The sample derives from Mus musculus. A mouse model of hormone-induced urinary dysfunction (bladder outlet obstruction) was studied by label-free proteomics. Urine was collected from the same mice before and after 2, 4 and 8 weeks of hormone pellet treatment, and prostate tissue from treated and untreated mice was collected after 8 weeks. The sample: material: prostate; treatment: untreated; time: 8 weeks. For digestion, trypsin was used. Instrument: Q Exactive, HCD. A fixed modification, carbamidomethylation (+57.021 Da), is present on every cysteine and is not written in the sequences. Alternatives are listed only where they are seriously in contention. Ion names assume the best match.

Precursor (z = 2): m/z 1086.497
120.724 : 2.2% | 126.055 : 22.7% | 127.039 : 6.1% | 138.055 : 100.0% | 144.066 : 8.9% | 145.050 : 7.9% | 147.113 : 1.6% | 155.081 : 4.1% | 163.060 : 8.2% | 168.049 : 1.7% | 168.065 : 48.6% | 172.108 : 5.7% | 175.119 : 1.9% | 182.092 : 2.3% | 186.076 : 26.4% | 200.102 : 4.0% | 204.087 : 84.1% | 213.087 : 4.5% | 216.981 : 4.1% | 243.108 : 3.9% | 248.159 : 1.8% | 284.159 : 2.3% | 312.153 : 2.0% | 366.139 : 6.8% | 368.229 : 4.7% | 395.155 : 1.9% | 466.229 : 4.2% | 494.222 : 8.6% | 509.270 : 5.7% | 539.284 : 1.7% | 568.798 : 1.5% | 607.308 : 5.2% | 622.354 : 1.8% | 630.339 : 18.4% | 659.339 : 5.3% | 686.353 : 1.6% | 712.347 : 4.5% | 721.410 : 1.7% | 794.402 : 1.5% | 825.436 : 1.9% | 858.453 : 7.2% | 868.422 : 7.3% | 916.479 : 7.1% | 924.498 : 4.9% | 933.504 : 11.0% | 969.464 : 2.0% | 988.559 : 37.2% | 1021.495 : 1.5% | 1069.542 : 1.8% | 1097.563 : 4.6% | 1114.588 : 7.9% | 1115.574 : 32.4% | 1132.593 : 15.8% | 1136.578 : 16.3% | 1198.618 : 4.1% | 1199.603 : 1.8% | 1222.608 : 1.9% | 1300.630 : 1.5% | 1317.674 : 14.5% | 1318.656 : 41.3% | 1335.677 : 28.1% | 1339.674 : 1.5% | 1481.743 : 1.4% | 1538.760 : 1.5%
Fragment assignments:
y1	147.113
y2	248.159
y4	509.270
y5	622.354
y8	933.504
b2	200.102
y8-NH3	916.479
b2-H2O	182.092
b4-NH3	395.155
b5-NH3	494.222
b6-NH3	607.308
b8-NH3	868.422
b9-NH3	969.464
a2	172.108
HexNAc fragment oxonium	138.055
HexNAc fragment oxonium	144.066
HexNAc-2H2O oxonium	168.065
HexNAc-H2O oxonium	186.076
HexNAc oxonium	204.087
HexHexNAc oxonium	366.139
Y0	1132.593
Y1	1335.677
Y1+Fuc	1481.743
Y2	1538.760
int PD	213.087
int PDV	312.153
int PDVLN	539.284
int PDVLNF	686.353
Ranked matches:
* QAPDVLN[Glycan:HexNAc2Hex3Fuc1]FTK isolated at M+1 (probable)
PTMs: an N-glycan of composition HexNAc2Hex3Fuc1 on N7
Monoisotopic mass: 2169.9676 Da
Matched intensity: 58%
Cleavages seen: 5 of 9
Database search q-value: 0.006
From protein: Mucin-2 (Fcgbpl1, E9PVG8)
Stretches of unproven order: Q1-A2, P3-V5, N7-F8